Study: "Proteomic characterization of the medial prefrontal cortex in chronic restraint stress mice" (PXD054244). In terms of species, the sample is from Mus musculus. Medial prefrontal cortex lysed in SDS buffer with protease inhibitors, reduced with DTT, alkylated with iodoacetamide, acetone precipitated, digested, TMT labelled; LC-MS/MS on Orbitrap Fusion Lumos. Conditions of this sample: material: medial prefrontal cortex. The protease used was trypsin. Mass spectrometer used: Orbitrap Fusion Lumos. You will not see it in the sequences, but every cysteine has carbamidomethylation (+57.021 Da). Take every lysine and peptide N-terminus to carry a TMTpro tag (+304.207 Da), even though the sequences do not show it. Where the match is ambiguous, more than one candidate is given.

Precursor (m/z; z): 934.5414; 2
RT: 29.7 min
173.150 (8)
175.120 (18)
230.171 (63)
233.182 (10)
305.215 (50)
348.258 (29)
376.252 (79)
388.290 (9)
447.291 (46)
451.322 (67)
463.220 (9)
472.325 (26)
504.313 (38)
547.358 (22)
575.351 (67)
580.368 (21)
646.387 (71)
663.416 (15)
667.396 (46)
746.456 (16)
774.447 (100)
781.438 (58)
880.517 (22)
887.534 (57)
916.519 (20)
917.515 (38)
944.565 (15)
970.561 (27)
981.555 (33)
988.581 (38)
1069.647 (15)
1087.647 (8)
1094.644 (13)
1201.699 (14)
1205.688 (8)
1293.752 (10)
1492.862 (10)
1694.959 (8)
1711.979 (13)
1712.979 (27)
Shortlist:
1. AAGAAQLTVNSEK (prob. 0.99)
Modified residues: only the fixed ones | Monoisotopic mass: 1867.0660 Da | Intensity explained: 77% | Bond coverage: 12 of 12 | Taxon: Mus musculus | Precursor neutral mass: 1867.068 Da | Order not shown by the fragments: none
Identified fragments: 451.322 y1; 580.368 y2; 667.396 y3; 781.438 y4; 880.517 y5; 981.555 y6; 1094.644 y7; 1293.752 y9; 376.252 b1; 447.291 b2; 504.313 b3; 575.351 b4; 646.387 b5; 774.447 b6; 887.534 b7; 988.581 b8; 1087.647 b9; 1201.699 b10; 1205.688 y8-NH3; 970.561 b8-H2O; 1069.647 b9-H2O; 348.258 a1; 547.358 a4; 746.456 a6; 305.215 whole tag